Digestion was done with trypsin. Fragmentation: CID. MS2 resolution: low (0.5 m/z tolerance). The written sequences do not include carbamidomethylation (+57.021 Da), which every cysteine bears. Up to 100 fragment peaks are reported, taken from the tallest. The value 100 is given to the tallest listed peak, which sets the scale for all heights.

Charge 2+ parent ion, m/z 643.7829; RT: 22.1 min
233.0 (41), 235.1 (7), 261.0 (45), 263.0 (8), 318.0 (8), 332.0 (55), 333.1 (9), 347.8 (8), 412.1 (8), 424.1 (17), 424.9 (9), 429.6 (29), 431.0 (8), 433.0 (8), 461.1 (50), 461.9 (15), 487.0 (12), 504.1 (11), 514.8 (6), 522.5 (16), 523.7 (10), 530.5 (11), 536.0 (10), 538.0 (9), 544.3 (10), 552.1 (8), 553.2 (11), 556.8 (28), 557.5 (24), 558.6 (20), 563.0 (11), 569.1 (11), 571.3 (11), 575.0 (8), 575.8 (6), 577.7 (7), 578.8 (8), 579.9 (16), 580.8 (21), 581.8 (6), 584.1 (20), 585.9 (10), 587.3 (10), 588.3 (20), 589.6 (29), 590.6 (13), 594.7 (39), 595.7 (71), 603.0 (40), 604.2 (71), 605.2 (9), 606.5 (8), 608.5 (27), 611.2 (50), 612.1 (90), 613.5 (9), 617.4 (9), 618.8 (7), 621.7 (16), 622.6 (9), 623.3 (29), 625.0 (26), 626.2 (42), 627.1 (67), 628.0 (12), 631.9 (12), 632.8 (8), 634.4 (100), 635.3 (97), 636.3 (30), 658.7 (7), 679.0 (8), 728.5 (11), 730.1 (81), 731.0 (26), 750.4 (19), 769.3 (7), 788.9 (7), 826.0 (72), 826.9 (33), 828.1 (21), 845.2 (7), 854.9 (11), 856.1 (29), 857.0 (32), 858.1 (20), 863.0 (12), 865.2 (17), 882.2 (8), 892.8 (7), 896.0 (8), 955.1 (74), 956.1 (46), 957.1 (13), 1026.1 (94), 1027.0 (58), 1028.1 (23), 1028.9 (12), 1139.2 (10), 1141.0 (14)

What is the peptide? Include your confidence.
M(ox)IAEGESEYNK (confidence 99%)

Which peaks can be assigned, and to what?
233.0  a2
261.0  y2 or b2
332.0  b3
424.1  y3
433.0  a4
461.1  b4
461.9  b4 M+1
536.0  y4-NH3
553.2  y4
634.4  precursor-H2O++
769.3  y6
826.0  y7
826.9  y7 M+1
845.2  b8-H2O
863.0  b8
955.1  y8
956.1  y8 M+1
1026.1  y9
1027.0  y9 M+1
1139.2  y10

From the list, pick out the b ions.
b3, b4 and b8.

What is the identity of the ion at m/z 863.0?
m/z 863.0: b8, the first 8 residues (MIAEGESE), charge 1+.

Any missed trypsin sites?
Zero.

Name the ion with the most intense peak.
Assignment for m/z 634.4: precursor-H2O++, i.e. the whole peptide after loss of water.